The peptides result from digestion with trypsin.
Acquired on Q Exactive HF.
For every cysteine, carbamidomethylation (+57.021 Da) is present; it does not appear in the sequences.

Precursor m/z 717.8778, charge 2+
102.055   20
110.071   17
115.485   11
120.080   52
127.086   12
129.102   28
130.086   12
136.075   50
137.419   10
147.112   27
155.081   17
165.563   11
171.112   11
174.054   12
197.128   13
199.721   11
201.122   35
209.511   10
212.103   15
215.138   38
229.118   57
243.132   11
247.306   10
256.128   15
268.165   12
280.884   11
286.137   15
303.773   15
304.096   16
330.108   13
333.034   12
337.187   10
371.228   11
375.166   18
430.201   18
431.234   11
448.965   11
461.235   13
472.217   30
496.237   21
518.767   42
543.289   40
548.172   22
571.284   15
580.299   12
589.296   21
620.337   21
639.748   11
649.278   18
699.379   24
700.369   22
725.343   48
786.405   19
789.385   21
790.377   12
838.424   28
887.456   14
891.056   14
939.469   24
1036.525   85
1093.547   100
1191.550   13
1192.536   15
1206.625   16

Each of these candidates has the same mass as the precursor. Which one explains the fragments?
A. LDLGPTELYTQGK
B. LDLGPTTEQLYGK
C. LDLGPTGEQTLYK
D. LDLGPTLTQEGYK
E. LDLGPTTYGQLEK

Choice D, LDLGPTLTQEGYK. Tally of matched b and y ions: 8 for A, 8 for B, 8 for C, 10 for D and 8 for E.

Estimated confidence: very strong, 99%
Peaks accounted for: 147.112 -> y1+, 496.237 -> y4+, 725.343 -> y6+, 838.424 -> y7+, 939.469 -> y8+, 1036.525 -> y9+, 518.767 -> y9++, 1093.547 -> y10+, 1206.625 -> y11+, 229.118 -> b2+, 129.102 -> y1-H2O+, 130.086 -> y1-NH3+, 461.235 -> y8-H2O++, 201.122 -> a2+, 256.128 -> internal GPT, 268.165 -> internal LGP, 286.137 -> internal DLG, 102.055 -> Imm-E, 136.075 -> Imm-Y